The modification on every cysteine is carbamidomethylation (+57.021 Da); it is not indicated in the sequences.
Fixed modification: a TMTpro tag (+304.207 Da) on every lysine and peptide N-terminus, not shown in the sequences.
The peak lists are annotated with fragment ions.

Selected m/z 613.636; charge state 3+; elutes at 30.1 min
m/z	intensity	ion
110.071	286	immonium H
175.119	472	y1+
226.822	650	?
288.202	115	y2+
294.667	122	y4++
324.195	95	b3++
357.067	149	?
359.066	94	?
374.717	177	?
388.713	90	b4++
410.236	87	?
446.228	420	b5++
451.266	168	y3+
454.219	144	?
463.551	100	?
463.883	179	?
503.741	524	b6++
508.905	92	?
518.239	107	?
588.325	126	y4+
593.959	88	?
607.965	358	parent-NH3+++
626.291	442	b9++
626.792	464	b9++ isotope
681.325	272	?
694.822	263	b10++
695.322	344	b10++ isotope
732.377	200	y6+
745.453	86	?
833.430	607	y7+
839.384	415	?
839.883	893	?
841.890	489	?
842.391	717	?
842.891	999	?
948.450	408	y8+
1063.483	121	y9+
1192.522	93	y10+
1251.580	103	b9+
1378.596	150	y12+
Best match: RGEEDDTSGHYLR (confidence 99%)
Mods: only the fixed ones
Intensity explained: 51%
Bonds covered: 10 of 12

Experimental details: The protease used was trypsin. Instrument used: Orbitrap Fusion Lumos.